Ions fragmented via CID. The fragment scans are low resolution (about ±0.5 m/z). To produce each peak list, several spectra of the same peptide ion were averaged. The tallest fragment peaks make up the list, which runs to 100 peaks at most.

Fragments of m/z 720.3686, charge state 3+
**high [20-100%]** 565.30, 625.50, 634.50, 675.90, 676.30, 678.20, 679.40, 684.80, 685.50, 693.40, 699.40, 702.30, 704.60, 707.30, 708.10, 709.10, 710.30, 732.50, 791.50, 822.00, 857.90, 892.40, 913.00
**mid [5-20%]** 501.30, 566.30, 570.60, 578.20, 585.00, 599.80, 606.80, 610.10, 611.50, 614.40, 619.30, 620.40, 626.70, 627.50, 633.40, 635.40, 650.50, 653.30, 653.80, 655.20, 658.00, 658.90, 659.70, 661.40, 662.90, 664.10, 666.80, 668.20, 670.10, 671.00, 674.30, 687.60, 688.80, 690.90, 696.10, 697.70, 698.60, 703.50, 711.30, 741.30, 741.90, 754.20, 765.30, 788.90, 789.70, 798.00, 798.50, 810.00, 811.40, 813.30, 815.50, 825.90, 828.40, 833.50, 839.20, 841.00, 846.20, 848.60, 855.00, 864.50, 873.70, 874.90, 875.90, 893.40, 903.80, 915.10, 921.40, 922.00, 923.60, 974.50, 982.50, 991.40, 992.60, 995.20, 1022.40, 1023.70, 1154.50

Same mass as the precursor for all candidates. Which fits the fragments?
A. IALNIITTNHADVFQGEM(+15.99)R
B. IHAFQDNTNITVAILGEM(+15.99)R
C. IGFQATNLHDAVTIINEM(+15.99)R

Choose C, IGFQATNLHDAVTIINEM(+15.99)R. Totals of matched b and y ions: 7 for A, 8 for B and 20 for C.

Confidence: very strong, 99%
Fragment matches:
y4 565.30
y4 13C 566.30
b11^2 585.00
b12^2 634.50
b13-H2O^2 675.90
y5 678.20
b13^2 684.80
b7 732.50
y6 791.50
b15^2 798.00
y14^2 822.00
b16^2 855.00
y7 892.40
y7 13C 893.40
b9 982.50
y8 991.40
y17^2 995.20
y18^2 1023.70